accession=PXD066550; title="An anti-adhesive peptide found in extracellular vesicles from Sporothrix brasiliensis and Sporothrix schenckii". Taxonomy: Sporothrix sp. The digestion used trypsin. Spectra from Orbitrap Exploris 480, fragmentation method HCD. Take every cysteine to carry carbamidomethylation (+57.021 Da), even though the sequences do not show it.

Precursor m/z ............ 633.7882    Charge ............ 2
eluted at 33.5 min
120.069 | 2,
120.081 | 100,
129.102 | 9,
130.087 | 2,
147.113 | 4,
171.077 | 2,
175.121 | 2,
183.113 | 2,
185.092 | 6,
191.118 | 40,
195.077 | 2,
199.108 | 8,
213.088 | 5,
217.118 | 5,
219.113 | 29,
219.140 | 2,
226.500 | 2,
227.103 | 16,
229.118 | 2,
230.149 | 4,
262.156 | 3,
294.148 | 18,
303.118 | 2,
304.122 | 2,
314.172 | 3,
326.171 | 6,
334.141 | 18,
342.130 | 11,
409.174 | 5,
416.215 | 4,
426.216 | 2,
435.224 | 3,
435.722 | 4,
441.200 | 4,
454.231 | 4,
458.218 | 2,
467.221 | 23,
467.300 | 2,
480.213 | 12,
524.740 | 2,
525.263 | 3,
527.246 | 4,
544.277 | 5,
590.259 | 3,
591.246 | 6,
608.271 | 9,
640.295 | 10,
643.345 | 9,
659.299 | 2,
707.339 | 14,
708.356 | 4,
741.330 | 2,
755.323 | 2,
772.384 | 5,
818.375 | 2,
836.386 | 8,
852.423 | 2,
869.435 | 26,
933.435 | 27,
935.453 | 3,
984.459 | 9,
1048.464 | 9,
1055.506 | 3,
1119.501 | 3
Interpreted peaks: 147.113 y1; 294.148 y2; 409.174 y3; 480.213 y4; 608.271 y5; 707.339 y6; 836.386 y7; 933.435 y8; 467.221 y8 2+; 1048.464 y9; 524.740 y9 2+; 1119.501 y10; 219.113 b2; 334.141 b3; 659.299 b6; 129.102 y1-H2O; 130.087 y1-NH3; 230.149 y2-CH4SO; 416.215 y4-CH4SO; 590.259 y5-H2O; 591.246 y5-NH3; 643.345 y6-CH4SO; 772.384 y7-CH4SO; 818.375 y7-H2O; 869.435 y8-CH4SO; 435.224 y8-CH4SO 2+; 458.218 y8-H2O 2+; 984.459 y9-CH4SO; 1055.506 y10-CH4SO; 191.118 a2; 185.092 DP-CO internal; 199.108 PE-CO internal; 213.088 DP internal; 227.103 PE internal; 229.118 EV internal; 326.171 PEV internal; 342.130 DPE internal; 441.200 DPEV internal; 454.231 PEVQ internal; 640.295 PEVQAD internal; 120.081 imm(F); 435.722 y8-CH4SO 2+ M+1
Sequence: FADPEVQADM(ox)K 0.99
Mods: oxidation on M10
Molecular formula: C54H83N13O20S
Error: +1.6 ppm
Share of listed intensity explained: 90%
Backbone bonds with an ion: 10 of 10
Protein match: Hsp70 chaperone (SSA2, A0ABP0AWU8)
Protein positions: 76-86